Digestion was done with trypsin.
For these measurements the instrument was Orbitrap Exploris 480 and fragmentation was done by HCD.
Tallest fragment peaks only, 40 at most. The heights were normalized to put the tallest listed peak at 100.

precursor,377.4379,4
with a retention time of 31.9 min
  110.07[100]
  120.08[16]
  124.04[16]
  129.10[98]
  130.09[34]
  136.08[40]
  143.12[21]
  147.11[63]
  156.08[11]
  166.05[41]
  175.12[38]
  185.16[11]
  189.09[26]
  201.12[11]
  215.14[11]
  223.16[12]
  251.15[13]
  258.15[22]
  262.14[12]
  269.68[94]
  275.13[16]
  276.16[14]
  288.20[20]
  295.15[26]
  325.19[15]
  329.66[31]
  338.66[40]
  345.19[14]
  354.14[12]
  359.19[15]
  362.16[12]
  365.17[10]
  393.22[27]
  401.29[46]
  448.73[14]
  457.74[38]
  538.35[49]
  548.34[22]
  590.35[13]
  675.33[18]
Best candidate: HSHINSAQENIEK
Probability: 90%
Mods: none
Calculated monoisotopic mass: 1505.7223 Da
Intensity explained: 39%
Bonds covered: 5 of 12
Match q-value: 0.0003
Observed mass: 1505.722 Da
Order taken from the database: H1-H3, I4-N5, A7-I11
Fragment matches: 110.07 imm H | 129.10 y1-H2O | 147.11 y1 | 338.66 b6(2+) | 130.09 y1-NH3 | 329.66 b6-H2O(2+) | 295.15 b5(2+) | 258.15 y2-H2O | 276.16 y2 | 362.16 b3 | 365.17 b7-H2O(2+)